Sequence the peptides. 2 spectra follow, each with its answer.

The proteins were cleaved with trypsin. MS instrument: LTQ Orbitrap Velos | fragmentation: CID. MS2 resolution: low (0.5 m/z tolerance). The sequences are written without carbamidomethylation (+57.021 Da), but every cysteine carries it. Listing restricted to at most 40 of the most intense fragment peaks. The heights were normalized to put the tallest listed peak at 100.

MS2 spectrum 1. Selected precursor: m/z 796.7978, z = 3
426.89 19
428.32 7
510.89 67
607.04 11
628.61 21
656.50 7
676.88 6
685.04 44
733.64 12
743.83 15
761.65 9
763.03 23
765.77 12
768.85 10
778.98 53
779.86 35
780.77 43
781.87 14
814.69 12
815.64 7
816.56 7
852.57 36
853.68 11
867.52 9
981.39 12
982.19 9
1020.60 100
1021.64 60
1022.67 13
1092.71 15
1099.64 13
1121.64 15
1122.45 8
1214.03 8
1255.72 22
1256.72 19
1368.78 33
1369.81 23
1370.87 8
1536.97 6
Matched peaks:
  426.89 y8++
  428.32 y4
  510.89 y10++
  628.61 b12++
  656.50 y6
  685.04 b13++
  733.64 b14++
  763.03 y14++
  768.85 b15++
  852.57 y8
  853.68 y8 iso1
  981.39 b19++
  1020.60 y10
  1021.64 y10 iso1
  1092.71 b11
  1121.64 b22++
  1255.72 b12
  1256.72 b12 iso1
  1368.78 b13
  1369.81 b13 iso1
  1536.97 b15
Best match: GVPLVLDAVIDYLPAPVDIPAIK
How sure: 90%
Alternatives: none found
PTMs: none; Theoretical neutral mass: 2387.3716 Da; Cleavages seen: 9 of 22

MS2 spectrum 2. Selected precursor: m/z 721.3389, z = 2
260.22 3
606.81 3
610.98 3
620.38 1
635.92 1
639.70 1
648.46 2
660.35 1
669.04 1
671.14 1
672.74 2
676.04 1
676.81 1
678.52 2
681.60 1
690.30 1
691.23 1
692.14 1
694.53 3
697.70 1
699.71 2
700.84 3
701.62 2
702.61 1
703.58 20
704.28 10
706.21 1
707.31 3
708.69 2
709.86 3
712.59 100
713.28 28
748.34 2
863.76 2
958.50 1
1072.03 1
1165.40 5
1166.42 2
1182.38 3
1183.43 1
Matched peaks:
  260.22 y2
  606.81 y10++
  712.59 precursor-H2O++
  713.28 precursor-NH3++
  1165.40 b10-NH3
  1166.42 b10-NH3 iso1
  1182.38 b10
  1183.43 b10 iso1
Best match: QTSFDDHHVDIK
How sure: 99%
Alternatives: none found
PTMs: none; Theoretical neutral mass: 1440.6634 Da; Cleavages seen: 2 of 11